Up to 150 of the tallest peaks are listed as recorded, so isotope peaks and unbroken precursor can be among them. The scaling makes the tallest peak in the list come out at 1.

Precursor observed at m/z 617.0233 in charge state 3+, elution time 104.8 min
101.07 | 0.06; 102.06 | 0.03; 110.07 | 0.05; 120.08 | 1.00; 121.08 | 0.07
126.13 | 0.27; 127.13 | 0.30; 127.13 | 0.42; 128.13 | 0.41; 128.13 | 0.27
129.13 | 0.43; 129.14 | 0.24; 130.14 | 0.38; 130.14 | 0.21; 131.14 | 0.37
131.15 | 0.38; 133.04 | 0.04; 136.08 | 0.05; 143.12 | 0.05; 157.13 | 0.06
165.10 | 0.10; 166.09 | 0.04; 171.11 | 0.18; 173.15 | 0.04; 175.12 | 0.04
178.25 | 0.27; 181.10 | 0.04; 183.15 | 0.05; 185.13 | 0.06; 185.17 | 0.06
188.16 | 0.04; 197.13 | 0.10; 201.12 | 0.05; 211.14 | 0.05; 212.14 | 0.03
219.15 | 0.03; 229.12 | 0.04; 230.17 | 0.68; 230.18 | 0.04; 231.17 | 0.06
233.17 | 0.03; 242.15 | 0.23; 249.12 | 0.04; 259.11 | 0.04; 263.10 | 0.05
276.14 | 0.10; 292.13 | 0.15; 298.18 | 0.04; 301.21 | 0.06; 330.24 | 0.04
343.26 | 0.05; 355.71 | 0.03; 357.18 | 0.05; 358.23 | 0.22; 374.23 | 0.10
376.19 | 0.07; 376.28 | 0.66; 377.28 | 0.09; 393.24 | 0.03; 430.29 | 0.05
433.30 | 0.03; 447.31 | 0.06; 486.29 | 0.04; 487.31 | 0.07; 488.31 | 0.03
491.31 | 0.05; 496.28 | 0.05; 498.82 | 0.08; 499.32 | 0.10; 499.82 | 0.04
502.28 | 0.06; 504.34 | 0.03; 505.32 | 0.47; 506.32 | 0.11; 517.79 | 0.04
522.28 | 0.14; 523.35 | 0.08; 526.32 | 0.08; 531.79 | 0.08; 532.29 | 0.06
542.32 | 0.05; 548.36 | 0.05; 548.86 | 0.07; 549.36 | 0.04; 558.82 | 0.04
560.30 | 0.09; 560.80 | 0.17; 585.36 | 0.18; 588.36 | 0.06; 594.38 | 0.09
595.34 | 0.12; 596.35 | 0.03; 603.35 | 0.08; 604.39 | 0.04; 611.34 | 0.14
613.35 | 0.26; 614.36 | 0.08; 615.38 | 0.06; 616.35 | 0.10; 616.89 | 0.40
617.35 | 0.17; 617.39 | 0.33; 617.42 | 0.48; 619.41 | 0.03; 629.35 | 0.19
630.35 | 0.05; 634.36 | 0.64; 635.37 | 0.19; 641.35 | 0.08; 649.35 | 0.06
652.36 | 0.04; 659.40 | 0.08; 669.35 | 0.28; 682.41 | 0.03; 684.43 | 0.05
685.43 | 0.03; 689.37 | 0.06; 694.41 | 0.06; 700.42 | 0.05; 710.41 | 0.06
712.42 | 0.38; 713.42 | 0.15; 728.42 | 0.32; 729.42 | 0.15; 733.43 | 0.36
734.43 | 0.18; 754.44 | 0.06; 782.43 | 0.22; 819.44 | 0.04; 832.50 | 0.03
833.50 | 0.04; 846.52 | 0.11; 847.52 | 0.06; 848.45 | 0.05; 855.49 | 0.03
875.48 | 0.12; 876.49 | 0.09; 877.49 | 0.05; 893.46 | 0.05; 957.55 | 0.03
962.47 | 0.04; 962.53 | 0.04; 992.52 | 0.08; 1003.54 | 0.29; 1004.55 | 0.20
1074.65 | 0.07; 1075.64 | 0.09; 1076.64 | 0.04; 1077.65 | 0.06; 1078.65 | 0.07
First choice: [+229.1629]-QP[+15.9949]ASVFQLVEEK[+229.1629]
Match confidence: 0.70
Explained peaks:
immonium Q: 101.07
immonium E: 102.06
immonium F: 120.08
immonium F+i: 121.08
tag reporter: 126.13
tag reporter: 127.13
tag reporter: 127.13
tag reporter: 128.13
tag reporter: 128.13
tag reporter: 129.13
tag reporter: 129.14
tag reporter: 130.14
tag reporter: 130.14
tag reporter: 131.14
tag reporter: 131.15
tag ion: 230.17
tag ion+i: 231.17
a1: 330.24
b1: 358.23
y1: 376.28
y1+i: 377.28
y2-H2O: 487.31
y2-H2O+i: 488.31
y2: 505.32
y2+i: 506.32
b3: 542.32
y3-H2O: 616.35
b4: 629.35
b4+i: 630.35
y3: 634.36
y3+i: 635.37
a5: 700.42
b5-H2O: 710.41
b5: 728.42
b5+i: 729.42
y4: 733.43
y4+i: 734.43
y5: 846.52
y5+i: 847.52
b6: 875.48
b6+i: 876.49
b6+2i: 877.49
y6-NH3: 957.55
b7: 1003.54
b7+i: 1004.55

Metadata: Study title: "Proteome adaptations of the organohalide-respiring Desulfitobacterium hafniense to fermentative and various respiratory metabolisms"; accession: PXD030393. The sample was obtained from Desulfitobacterium hafniense DCB-2. The sample: strain: DCB-2; material: cells; extract: OFF-Gel peptide fraction; fraction: 02. Proteins were subjected to digestion with trypsin. Spectra from Orbitrap Fusion Lumos, fragmentation method HCD.